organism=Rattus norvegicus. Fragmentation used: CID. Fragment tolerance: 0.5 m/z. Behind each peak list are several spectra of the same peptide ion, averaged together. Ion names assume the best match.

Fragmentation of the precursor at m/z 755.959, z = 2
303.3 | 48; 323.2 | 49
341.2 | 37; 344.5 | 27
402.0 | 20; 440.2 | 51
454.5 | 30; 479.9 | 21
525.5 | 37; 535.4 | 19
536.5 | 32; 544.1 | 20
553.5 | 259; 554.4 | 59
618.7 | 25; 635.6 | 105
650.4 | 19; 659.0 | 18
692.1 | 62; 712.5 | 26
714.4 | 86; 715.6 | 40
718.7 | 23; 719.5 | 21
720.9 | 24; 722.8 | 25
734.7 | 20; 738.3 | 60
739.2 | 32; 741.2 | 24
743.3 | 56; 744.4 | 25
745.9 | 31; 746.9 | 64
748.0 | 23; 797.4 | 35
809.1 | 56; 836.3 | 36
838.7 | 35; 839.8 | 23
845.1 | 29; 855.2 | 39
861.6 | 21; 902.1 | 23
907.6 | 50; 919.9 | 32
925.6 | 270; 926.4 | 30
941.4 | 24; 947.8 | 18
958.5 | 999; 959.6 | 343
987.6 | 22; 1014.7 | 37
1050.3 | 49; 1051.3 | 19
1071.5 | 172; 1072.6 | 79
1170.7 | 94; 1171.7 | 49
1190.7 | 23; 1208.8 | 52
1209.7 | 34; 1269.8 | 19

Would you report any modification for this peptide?
None.

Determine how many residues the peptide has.
Its length is 13 residues.

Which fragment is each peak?
303.3	y2
323.2	b3-H2O
341.2	b3
440.2	b4
525.5	a5
535.4	b5-H2O
553.5	b5
554.4	b5 13C
635.6	y11++
650.4	b6
714.4	y6
715.6	y6 13C
797.4	b7
861.6	y7
958.5	y8
959.6	y8 13C
1071.5	y9
1072.6	y9 13C
1170.7	y10
1171.7	y10 13C
1190.7	b11-H2O
1208.8	b11
1209.7	b11 13C
1269.8	y11

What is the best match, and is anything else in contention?
KLVVLPFPGKEQR - 0.99